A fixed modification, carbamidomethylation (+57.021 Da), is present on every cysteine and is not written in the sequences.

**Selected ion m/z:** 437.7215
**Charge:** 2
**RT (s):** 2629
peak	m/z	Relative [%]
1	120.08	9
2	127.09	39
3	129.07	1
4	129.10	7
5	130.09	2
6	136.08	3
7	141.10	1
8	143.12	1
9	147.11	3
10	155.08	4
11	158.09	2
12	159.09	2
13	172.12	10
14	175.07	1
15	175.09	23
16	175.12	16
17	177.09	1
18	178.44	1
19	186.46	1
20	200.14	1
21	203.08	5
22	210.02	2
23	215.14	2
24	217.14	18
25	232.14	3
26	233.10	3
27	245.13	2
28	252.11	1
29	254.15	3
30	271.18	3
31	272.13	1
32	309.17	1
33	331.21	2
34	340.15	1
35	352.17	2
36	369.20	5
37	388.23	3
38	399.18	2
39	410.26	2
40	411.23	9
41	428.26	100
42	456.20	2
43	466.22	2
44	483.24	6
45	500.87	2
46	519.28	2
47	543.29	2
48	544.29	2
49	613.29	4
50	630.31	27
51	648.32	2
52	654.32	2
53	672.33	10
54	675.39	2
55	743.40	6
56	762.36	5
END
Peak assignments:
- 120.08: imm(F)
- 158.09: y_1-NH3+
- 175.12: y_1+
- 217.14: a_2+
- 232.14: y_2+
- 245.13: b_2+
- 352.17: y_3-NH3+
- 369.20: y_3+
- 399.18: internal-FNH
- 466.22: y_4-NH3+
- 483.24: y_4+
- 613.29: y_5-NH3+
- 630.31: y_5+
- 743.40: y_6+
Best match: MIFNHGR
How sure: 99%
Modified residues: none | Chemical formula: C38H59N13O9S | Monoisotopic mass: 873.4279 Da | Matched intensity: 28% | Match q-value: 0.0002 | Protein match: Glomulin (GLMN, Q92990) | Location: 258-264 | Neutral mass: 873.428 Da | Stretches of unproven order: none
Further peaks fit a co-eluting peptide: AMEDPGVR, 2+, precursor 437.71. Ions: b_2+ 203.08, y_3+ 331.21, y_4+ 428.26, y_5+ 543.29, y_6+ 672.33

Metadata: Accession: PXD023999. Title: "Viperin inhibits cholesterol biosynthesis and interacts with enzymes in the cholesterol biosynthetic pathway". The sample was taken from Homo sapiens. The study asks how the antiviral protein viperin affects cholesterol biosynthesis and which proteins it binds. FLAG-tagged viperin or empty vector was expressed in HEK293T cells, and anti-FLAG immunoprecipitates were analysed by label-free proteomics in triplicate to define the viperin interactome. Recorded for this sample: strain: HEK293T; material: cells; genotype: 3x-FLAG-viperin overexpression; treatment: anti-FLAG pull-down; extract: anti-FLAG immunoprecipitation. The proteins were cleaved with trypsin. Instrument: Orbitrap Fusion (fragmentation by HCD).